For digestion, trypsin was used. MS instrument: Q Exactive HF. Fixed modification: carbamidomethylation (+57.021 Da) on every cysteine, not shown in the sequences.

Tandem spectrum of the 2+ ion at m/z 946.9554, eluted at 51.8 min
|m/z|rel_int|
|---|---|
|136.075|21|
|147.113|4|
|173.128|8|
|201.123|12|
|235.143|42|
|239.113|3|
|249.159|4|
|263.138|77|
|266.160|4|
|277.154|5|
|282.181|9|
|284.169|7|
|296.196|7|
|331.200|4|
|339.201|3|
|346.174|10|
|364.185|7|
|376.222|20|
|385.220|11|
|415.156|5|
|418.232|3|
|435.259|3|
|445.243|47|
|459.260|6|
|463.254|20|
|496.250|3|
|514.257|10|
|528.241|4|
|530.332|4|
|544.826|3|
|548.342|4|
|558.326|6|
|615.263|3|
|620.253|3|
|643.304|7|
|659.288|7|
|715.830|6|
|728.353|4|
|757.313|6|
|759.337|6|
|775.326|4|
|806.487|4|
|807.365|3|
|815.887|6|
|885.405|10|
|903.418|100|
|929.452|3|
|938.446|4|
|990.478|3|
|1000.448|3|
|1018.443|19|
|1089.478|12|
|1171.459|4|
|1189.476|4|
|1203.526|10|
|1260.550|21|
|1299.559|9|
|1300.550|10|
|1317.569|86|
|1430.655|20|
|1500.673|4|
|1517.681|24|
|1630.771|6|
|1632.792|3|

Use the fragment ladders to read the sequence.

Precursor neutral mass is 1891.896 Da (m/z 946.9554, charge state 2+).

From a start of water plus a proton (19.018), the y ions read from the C-terminal end:
y1 147.113: +128.095 = K
y2 284.169: +137.056 = H
y3 385.220: +101.051 = T
y4 514.257: +129.037 = E
y5 643.304: +129.047 = E
y7 903.418: +260.114 = possibly L/I + M(+15.99), or P + Y
y8 1018.443: +115.025 = D
y9 1089.478: +71.035 = A
y10 1203.526: +114.048 = N
y11 1260.550: +57.024 = G
y12 1317.569: +57.019 = G
y13 1430.655: +113.086 = L/I
y14 1517.681: +87.026 = S
y15 1630.771: +113.090 = L/I
Last y -> MH+ (whole peptide): 262.13 = possibly V + Y

We read the b series from the N-terminus, starting from a proton (1.007):
b2 263.138: +262.131 = possibly V + Y
b3 376.222: +113.084 = L/I
b4 463.254: +87.032 = S
b? 990.478: +527.224 = residues left unassigned

Sequence with mass gaps: <gap 262.131>LSLGGNAD<gap 260.114>EETHK. Each L may be isoleucine.

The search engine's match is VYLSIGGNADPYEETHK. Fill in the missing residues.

- VY: calculated 262.132, observed 262.131
- PY: calculated 260.116, observed 260.114
Peptide mass: 1891.895 Da (calculated).

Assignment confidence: 0.99
Ion assignments: y7 (903.418); y12 (1317.569); b2 (263.138); b4-H2O (445.243); a2 (235.143); y14 (1517.681); imm. Y (136.075); y11 (1260.550); b4 (463.254); y13 (1430.655); b3 (376.222); y8 (1018.443); y9 (1089.478); int(LS) (201.123); y3 (385.220); y12-NH3 (1300.550); int(YLS-H2O) (346.174); y7-H2O (885.405); y4 (514.257); y10 (1203.526); y12-H2O (1299.559); int(LS-CO) (173.128); y5 (643.304); int(YLS) (364.185); y12(2+) (659.288); y2 (284.169); b5-H2O (558.326); int(PYEETH) (757.313); y15 (1630.771); y13(2+) (715.830); y15(2+) (815.887); int(YL) (277.154); y2-H2O (266.160); parent-NH3(2+) (938.446); y1 (147.113); int(YL-CO) (249.159); y4-H2O (496.250); b10 (990.478); a4 (435.259); int(PYEET) (620.253); int(TH) (239.113)